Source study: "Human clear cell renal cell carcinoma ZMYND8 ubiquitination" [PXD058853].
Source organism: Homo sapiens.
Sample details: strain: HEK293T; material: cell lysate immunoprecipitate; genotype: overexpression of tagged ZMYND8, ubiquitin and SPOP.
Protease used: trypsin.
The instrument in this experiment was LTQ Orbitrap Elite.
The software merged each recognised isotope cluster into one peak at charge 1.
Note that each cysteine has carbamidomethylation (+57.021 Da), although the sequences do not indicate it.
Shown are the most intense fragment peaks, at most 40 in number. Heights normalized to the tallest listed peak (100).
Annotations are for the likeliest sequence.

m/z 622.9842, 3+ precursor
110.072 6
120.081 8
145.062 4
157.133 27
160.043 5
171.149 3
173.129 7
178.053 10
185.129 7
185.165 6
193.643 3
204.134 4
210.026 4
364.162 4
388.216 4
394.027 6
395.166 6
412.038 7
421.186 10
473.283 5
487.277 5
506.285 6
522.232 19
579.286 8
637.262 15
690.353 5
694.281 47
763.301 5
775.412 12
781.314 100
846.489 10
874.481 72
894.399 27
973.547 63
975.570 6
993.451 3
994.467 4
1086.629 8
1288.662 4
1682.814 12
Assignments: immonium H (110.072); int(SG) (145.062); a2 (157.133); b2 (185.129); y2 (204.134); y3 (364.162); int(EQH) (395.166); y4 (421.186); b9^2 (487.277); y5 (522.232); b5 (579.286); y6 (637.262); y7 (694.281); y8-H2O (763.301); b7 (775.412); y8 (781.314); a8 (846.489); b8 (874.481); y9 (894.399); b9 (973.547); b10 (1086.629); y13 (1288.662); y16 (1682.814)
Rank 1: AIEQHPVVVISGDTGCGK
Match probability: 99%
Monoisotopic mass: 1865.9305 Da
Bonds covered: 12 of 17
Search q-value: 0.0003
Protein match: ATP-dependent RNA helicase DHX30 (DHX30, Q7L2E3)
Peptide ends: one end was not made by the enzyme
Order not shown by the fragments: A1-I2, E3-H5, P6-V7, G17-K18